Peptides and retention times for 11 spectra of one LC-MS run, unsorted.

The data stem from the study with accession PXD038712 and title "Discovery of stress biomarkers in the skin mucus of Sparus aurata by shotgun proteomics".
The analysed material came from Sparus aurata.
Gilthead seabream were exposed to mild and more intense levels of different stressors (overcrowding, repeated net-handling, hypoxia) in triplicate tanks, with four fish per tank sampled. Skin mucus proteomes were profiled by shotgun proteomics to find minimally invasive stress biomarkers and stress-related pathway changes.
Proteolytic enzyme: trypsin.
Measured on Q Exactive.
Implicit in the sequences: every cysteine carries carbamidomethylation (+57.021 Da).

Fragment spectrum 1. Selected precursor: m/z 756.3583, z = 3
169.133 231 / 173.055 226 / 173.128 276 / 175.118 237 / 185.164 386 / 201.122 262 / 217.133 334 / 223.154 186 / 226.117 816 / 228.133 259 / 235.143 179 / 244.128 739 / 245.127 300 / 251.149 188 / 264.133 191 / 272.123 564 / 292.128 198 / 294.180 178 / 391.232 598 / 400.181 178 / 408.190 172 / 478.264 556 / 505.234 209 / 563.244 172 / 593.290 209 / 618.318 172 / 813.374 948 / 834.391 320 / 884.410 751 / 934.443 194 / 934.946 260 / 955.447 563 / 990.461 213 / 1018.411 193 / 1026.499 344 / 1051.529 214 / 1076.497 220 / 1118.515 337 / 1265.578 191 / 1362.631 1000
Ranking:
#1 DGVQYVDKPFYAAGYDSPFK | 0.99
Identified fragments:
mz,ion
1362.631,y12
813.374,y7
884.410,y8
244.128,a3
391.232,y3
272.123,b3
955.447,y9
478.264,y4
1118.515,y10
217.133,PF-28 internal
245.127,PF internal
934.946,y16^2 M+1
228.133,VQ internal
173.055,b2
593.290,y5
292.128,QY internal
934.443,y16^2
1265.578,y11
264.133,QY-28 internal
294.180,y2
400.181,b4
563.244,b5
408.190,PFY internal
Recorded at 118.8 min

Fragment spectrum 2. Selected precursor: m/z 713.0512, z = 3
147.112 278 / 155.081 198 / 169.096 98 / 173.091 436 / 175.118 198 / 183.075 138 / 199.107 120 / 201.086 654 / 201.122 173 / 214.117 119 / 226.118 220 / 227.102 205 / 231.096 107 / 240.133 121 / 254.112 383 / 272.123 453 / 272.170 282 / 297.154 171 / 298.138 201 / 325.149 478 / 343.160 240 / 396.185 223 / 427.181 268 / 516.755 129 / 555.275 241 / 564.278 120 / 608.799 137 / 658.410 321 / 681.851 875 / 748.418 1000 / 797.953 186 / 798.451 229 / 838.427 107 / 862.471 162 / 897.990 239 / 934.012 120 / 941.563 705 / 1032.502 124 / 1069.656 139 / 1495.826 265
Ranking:
#1 EAAAAEVPEAEKPSVPLTSLK | 0.99
Identified fragments:
mz,ion
748.418,y14^2
941.563,y9
201.086,b2
325.149,b4-18
272.123,b3
173.091,a2
254.112,b3-18
658.410,y6
147.112,y1
427.181,PEAE internal
1495.826,y14
555.275,PEAEK internal
343.160,b4
897.990,y17^2
798.451,y15^2 M+1
396.185,b5-18
227.102,PE internal
298.138,PEA internal
797.953,y15^2
201.122,SL internal
862.471,y16^2
1069.656,y10
183.075,b2-18
199.107,PE-28 internal
214.117,AAA internal
Recorded at 76.7 min

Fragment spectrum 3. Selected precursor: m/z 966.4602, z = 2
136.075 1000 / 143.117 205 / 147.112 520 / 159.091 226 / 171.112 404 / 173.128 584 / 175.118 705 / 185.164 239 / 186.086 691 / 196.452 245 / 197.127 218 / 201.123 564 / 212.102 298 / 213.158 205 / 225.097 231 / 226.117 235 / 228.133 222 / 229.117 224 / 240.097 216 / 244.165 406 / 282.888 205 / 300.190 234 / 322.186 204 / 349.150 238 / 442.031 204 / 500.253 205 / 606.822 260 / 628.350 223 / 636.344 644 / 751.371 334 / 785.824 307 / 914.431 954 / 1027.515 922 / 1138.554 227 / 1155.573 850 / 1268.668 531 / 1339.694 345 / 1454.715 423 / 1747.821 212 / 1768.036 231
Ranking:
#1 GQYEDALQIYDSQVFR | 0.99
Identified fragments:
mz,ion
136.075,imm. Y
914.431,y7
1027.515,y8
1155.573,y9
175.118,y1
186.086,b2
636.344,y5
1268.668,y10
1454.715,y12
1339.694,y11
751.371,y6
349.150,b3
1138.554,y9-17
228.133,QV internal
322.186,y2
Recorded at 130.7 min

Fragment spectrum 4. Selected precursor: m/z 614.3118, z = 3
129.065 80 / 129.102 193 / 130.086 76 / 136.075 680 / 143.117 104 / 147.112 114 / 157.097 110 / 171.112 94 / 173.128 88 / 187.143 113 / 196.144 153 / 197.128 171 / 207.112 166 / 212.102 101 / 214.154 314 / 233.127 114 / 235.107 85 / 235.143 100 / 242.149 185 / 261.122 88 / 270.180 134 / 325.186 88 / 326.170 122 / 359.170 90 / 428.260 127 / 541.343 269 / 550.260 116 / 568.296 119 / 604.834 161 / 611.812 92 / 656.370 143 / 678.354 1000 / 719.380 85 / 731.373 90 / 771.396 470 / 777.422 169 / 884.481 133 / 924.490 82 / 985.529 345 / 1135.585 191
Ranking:
#1 VGLAYDSPNFVPYRDK | 0.99
Identified fragments:
mz,ion
678.354,y5
136.075,imm. Y
129.102,a2
1135.585,y9
242.149,GLA internal
197.128,VP internal
777.422,y6
207.112,AY-28 internal
270.180,b3
568.296,y9^2
147.112,y1
233.127,PY-28 internal
157.097,b2
143.117,GL-28 internal
212.102,PN internal
171.112,GL internal
611.812,y10^2
359.170,PNF internal
261.122,PY internal
235.107,AY internal
924.490,y7
130.086,y1-17
Recorded at 88.4 min

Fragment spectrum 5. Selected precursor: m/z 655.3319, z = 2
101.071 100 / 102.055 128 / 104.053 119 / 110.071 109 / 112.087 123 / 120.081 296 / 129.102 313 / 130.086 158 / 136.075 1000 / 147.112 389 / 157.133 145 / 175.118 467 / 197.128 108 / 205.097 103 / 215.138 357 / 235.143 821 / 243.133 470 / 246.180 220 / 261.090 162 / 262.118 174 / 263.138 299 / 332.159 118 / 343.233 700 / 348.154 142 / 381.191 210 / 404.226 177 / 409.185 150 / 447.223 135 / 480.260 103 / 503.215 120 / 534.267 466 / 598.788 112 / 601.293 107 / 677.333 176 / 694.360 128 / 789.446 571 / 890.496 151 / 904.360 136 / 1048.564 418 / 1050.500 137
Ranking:
#1 LEMEIAEYRR | 0.99
Identified fragments:
mz,ion
136.075,imm. Y
243.133,b2
175.118,y1
534.267,y8^2
215.138,a2
404.226,y6^2
677.333,y5-17
261.090,EM internal
1050.500,y8-17
694.360,y5
102.055,imm. E
112.087,imm. R-17
503.215,b4
104.053,imm. M
598.788,y9^2
Recorded at 57.4 min

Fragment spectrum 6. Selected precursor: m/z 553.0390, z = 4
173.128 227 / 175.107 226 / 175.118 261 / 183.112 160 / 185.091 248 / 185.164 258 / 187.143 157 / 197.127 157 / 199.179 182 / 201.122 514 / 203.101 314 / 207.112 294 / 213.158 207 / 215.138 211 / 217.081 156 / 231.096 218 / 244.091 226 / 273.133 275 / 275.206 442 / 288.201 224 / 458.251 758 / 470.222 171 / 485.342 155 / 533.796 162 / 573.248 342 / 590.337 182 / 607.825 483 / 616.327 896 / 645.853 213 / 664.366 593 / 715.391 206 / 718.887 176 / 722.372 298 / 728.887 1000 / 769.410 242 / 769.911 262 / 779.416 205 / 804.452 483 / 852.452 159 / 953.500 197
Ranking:
#1 LSEDQVTEQLLTHVPEDKK | 0.99
Identified fragments:
mz,ion
616.327,y5
201.122,b2
275.206,y2
573.248,b5
769.911,y13^2 M+1
769.410,y13^2
173.128,a2
645.853,y11-17^2
715.391,y6
953.500,y8
590.337,y10^2
718.887,y12^2
470.222,PEDK internal
533.796,y9^2
183.112,b2-18
852.452,y7
Recorded at 90.6 min

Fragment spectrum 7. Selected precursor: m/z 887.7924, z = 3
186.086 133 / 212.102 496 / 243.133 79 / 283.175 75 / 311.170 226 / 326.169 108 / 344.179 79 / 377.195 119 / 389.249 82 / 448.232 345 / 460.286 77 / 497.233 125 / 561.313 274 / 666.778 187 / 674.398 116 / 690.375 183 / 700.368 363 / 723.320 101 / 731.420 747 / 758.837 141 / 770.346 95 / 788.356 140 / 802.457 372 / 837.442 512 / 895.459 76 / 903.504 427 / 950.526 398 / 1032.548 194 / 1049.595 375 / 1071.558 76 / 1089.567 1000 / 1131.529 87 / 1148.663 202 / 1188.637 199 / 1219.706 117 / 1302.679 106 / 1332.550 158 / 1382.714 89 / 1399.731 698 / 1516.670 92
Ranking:
#1 GQSSMTTILETLPNVGETAGLIAMAR | 0.99
Identified fragments:
mz,ion
1089.567,y11
731.420,y7
1399.731,y14
212.102,PN internal
903.504,y9
802.457,y8
700.368,y14^2
448.232,y4
561.313,y5
311.170,PNV internal
1188.637,y12
1032.548,y10
788.356,b8-18
186.086,b2
497.233,PNVGE internal
377.195,y3
674.398,y6
326.169,LET-18 internal
1302.679,y13
1382.714,y14-17
1131.529,b11-18
344.179,LET internal
243.133,LE internal
1071.558,y11-18
Likely interfering peptide: KVGDDAEDQTASDLAVVLFETATLR/3 at m/z 888.78, with y3 389.249, y4 460.286, y6 690.375, y7 837.442, y8 950.526, y9 1049.595, y10 1148.663, y11 1219.706, b13 1332.550, b15 1516.670
Recorded at 148.3 min

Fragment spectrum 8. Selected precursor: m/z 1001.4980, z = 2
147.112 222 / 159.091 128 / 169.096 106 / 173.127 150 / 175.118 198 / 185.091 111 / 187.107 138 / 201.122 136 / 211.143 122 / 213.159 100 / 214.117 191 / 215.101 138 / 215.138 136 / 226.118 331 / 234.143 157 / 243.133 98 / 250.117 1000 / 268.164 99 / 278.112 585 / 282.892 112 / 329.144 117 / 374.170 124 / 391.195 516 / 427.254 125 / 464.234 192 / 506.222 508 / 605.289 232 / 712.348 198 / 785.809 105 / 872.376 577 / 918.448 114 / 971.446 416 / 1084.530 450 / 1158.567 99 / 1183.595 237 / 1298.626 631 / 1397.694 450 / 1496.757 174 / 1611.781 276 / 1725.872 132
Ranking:
#1 NYLDVVDVLVCTFTESK | 0.99
Identified fragments:
mz,ion
250.117,a2
1298.626,y11
278.112,b2
872.376,y7
391.195,b3
506.222,b4
1084.530,y9
1397.694,y12
971.446,y8
1611.781,y14
1183.595,y10
605.289,b5
147.112,y1
712.348,y6
464.234,y4
1496.757,y13
234.143,y2
187.107,DV-28 internal
215.101,DV internal
427.254,LDVV internal
374.170,b3-17
918.448,b8
213.159,VL internal
Recorded at 154.8 min

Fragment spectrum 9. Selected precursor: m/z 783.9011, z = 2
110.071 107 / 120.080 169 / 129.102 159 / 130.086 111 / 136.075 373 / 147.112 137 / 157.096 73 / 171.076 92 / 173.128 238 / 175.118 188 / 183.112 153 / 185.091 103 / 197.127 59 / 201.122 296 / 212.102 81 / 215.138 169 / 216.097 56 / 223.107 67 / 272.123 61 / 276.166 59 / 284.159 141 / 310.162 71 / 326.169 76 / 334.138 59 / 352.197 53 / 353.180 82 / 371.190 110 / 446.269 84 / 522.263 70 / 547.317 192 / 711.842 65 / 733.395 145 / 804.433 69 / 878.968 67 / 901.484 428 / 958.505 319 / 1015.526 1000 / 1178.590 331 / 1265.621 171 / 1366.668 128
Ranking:
#1 VTTSYGGPAWTASLR | 0.99
Identified fragments:
mz,ion
1015.526,y10
901.484,y8
136.075,imm. Y
1178.590,y11
958.505,y9
201.122,b2
173.128,a2
547.317,y5
175.118,y1
1265.621,y12
183.112,b2-18
733.395,y6
284.159,b3-18
1366.668,y13
371.190,b4-18
446.269,y4
212.102,GGP internal
804.433,y7
Recorded at 89.6 min

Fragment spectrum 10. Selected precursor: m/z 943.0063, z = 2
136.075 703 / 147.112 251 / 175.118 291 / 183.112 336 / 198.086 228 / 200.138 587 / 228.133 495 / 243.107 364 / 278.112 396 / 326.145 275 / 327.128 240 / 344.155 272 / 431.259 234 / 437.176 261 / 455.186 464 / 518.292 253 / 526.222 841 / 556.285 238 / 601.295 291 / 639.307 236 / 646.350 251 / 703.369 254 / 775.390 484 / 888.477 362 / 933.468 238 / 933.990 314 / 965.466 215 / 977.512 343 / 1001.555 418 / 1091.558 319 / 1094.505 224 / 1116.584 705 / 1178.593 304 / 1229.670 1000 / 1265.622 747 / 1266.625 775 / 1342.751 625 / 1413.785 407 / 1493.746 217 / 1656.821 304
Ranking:
#1 QNTQAILDLLEQSGQVK | 0.99
Identified fragments:
mz,ion
1229.670,y11
526.222,b5-17
1116.584,y10
1342.751,y12
775.390,y7
455.186,b4-17
1001.555,y9
1413.785,y13
243.107,b2
888.477,y8
933.990,p-18^2
326.145,b3-18
344.155,b3
518.292,y5
646.350,y6
147.112,y1
327.128,b3-17
639.307,b6-17
431.259,y4
1493.746,b14-18
Likely interfering peptide: QVYNLSSGGPGPGLSFFR/2 at m/z 941.98, with y1 175.118, b2 228.133, y4 556.285, y9 977.512, y11 1091.558, y12 1178.593, y13 1265.622
Recorded at 134.7 min

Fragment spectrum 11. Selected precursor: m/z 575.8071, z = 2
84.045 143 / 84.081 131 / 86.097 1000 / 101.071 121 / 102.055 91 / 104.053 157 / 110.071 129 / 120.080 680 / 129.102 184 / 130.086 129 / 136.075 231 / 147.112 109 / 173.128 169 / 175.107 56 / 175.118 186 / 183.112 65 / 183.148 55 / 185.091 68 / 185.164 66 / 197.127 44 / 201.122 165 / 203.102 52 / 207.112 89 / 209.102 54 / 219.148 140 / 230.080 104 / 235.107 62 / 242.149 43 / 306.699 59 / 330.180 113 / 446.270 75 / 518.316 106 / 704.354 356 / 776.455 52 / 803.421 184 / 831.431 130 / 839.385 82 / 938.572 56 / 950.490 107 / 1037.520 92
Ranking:
#1 LSFVEESLAR | 0.99
Identified fragments:
mz,ion
86.097,imm. L/I
120.080,imm. F
704.354,y6
175.118,y1
803.421,y7
173.128,a2
201.122,b2
84.045,imm. E-18
330.180,b3-18
950.490,y8
1037.520,y9
102.055,imm. E
207.112,SF-28 internal
446.270,y4
183.112,b2-18
235.107,SF internal
Recorded at 84.5 min